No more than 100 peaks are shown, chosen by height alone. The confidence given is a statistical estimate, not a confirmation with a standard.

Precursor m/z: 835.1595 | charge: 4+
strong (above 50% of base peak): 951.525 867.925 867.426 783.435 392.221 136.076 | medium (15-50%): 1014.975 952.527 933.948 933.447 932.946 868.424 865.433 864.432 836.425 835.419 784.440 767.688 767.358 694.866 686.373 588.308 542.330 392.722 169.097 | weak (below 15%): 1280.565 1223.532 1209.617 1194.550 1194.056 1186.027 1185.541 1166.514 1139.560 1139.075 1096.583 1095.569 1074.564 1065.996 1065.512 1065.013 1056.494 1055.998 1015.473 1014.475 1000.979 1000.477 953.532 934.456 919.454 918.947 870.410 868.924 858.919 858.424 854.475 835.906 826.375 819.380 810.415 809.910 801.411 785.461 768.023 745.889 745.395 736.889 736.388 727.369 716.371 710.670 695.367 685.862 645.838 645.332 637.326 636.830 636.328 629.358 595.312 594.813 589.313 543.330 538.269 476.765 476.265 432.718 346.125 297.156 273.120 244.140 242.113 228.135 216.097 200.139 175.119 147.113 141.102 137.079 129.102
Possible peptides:
  SRPEAVSHPLNTVTEDMYTNGSPAPGSPAQVK, probability 0.99
Chemical formula: C142H225N41O50S | Theoretical neutral mass: 3336.6045 Da | Error: +1.3 ppm | Bond coverage: 22 of 31 | Protein match: 55 kDa erythrocyte membrane protein (MPP1, Q00013) | Position in protein: 31-62 | Taxon: Homo sapiens | Precursor neutral mass: 3336.609 Da | Stretches of unproven order: S1-R2, P3-S7, P9-L10, P28-V31
Peak identities: b_16 2+ (867.426) | y_8 (783.435) | b_16 2+ M+1 (867.925) | y_10 (951.525) | immonium Y (136.076) | y_8 2+ (392.221) | y_10 M+1 (952.527) | b_8 (864.432) | b_17 2+ M+1 (933.447) | b_17 2+ (932.946) | b_16 2+ M+2 (868.424) | y_8 M+1 (784.440) | y_5 (542.330) | b_17 2+ M+2 (933.948) | y_8 2+ M+1 (392.722) | b_18 2+ M+1 (1014.975) | b_21 3+ M+1 (767.688) | y_7 (686.373) | b_8 M+1 (865.433) | internal-PA (169.097) | b_13 2+ (694.866) | b_21 3+ (767.358) | b_18 2+ (1014.475) | b_13 2+ M+1 (695.367) | internal-PA-CO (141.102) | internal-LN (228.135) | y_10 2+ (476.265) | y_10 M+2 (953.532) | b_21 3+ M+2 (768.023) | internal-LN-CO (200.139) | y_9 (854.475) | b_12 2+ (645.332) | y_12 (1095.569) | b_16 2+ M+3 (868.924) | b_18 2+ M+2 (1015.473) | b_12-H2O 2+ (636.328) | b_14 2+ (745.395) | b_15 2+ (809.910) | b_22-NH3 2+ (1185.541) | b_22 2+ M+1 (1194.550) | b_7 (727.369) | b_13-H2O 2+ (685.862) | b_14-H2O 2+ (736.388) | y_1 (147.113) | b_17 2+ M+3 (934.456) | b_12 2+ M+1 (645.838) | b_19-H2O 2+ M+1 (1056.494) | b_16-NH3 2+ (858.919) | y_6 (629.358) | b_11 2+ (594.813) | y_1-H2O (129.102) | b_19 2+ M+1 (1065.512) | b_12-H2O 2+ M+1 (636.830) | y_10 2+ M+1 (476.765) | internal-NT (216.097) | internal-TED (346.125) | b_19 2+ (1065.013) | y_5 M+1 (543.330) | internal-PAQ (297.156) | b_15 2+ M+1 (810.415) | b_19-H2O 2+ (1055.998) | b_15-NH3 2+ (801.411) | immonium Y M+1 (137.079) | b_2 (244.140) | b_16-H2O 2+ (858.424) | b_8 2+ (432.718) | b_14-H2O 2+ M+1 (736.889) | internal-TNG (273.120) | y_13 (1209.617) | b_10 (1074.564) | internal-GSP (242.113) | b_11 2+ M+1 (595.312) | b_22 2+ (1194.056)

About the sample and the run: Species sampled: Homo sapiens. Sample conditions: strain: HEK-293T; material: nuclear extract; extract: mNeonGreen-Trap immunoprecipitation. Protease: trypsin. The peptide ions were fragmented by HCD; the mass spectrometer was Orbitrap Exploris 480.